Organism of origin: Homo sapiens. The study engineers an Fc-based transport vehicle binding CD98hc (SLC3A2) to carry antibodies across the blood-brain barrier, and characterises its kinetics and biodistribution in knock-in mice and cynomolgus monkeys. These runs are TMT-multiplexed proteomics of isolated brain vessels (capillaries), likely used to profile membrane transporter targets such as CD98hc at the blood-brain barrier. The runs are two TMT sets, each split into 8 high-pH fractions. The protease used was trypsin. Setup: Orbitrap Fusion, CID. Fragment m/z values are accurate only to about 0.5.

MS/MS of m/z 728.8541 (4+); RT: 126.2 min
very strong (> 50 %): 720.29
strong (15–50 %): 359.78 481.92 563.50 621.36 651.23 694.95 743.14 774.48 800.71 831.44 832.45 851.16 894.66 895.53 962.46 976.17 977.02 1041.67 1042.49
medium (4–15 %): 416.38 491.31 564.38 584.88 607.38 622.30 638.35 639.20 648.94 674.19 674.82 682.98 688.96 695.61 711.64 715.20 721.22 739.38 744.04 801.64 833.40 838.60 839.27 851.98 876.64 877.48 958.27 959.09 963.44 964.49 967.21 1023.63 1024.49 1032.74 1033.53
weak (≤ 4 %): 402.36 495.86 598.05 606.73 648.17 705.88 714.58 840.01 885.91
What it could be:
1) [TMT6plex]-VEYPIMYSTDPENGHIFNC[Carbamidomethyl]IQR - very likely
Molecular formula: C126[13C]4H195N32[15N]O39S2
Monoisotopic mass: 2911.3836 Da
Precursor mass error: +1.3 ppm
Backbone bonds with an ion: 9 of 21
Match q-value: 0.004
Protein match: Glutathione S-transferase 3, mitochondrial (MGST3, O14880)
Precursor neutral mass: 2911.387 Da
Residues the ladder does not order: V1-Y3, P11-C19, I20-R22
Peaks accounted for: 976.17: y16 2+, 743.14: y12 2+, 894.66: y15 2+, 1041.67: y17 2+, 831.44: b5, 851.16: y14 2+, 800.71: y13 2+, 359.78: b4 2+, 621.36: b3, 481.92: b6 2+, 962.46: b6, 651.23: y16 3+, 416.38: y3, 622.30: b3 isotope